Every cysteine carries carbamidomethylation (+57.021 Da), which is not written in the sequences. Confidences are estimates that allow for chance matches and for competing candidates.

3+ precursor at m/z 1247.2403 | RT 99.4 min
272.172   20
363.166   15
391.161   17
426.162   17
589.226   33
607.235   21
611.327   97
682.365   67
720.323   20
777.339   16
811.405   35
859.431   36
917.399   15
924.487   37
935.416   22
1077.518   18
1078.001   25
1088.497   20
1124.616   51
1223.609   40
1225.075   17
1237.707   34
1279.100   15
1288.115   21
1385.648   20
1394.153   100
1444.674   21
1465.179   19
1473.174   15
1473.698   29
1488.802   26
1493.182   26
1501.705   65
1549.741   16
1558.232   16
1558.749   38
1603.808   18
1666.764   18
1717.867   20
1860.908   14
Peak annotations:
m/z 272.17: y2
m/z 611.33: y6
m/z 682.37: y7
m/z 811.41: y8
m/z 924.49: y9
m/z 1124.62: y11
m/z 1237.71: y12
m/z 1488.80: y14
m/z 1603.81: y15
m/z 1860.91: y18
m/z 1223.61: y23^2+
m/z 1288.12: y24^2+
m/z 1394.15: y26^2+
m/z 1444.67: y27^2+
m/z 1473.17: y28^2+
m/z 1501.71: y29^2+
m/z 1558.23: y30^2+
m/z 1465.18: b28^2+
m/z 1279.10: y24-H2O^2+
m/z 1385.65: y26-NH3^2+
m/z 1493.18: y29-NH3^2+
m/z 1549.74: y30-NH3^2+
m/z 391.16: b4-H2O
m/z 607.24: b6-H2O
m/z 720.32: b7-H2O
m/z 777.34: b8-H2O
m/z 935.42: b10-H2O
Peptide call: SASYSELGGTPDEPMDLEGAEDNHLSLLEAPGGQPR
Reliability: 90%
Mods: none | Bond coverage: 17 of 35 | From protein: Hypermethylated in cancer 2 protein (HIC2, Q96JB3) | Location: 292-327 | Organism: Homo sapiens | Precursor neutral mass: 3738.699 Da | Order not fixed by the main ion series: S1-E6, P11-D12, P14-E18, G19-E21, N23-H24, S26-L27, P31-Q34, P35-R36

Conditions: Sample species: Homo sapiens. Recorded for this sample: treatment: SP1 motif DNA; method: label-free; digestion: trypsin and LysC. Fragmentation by HCD.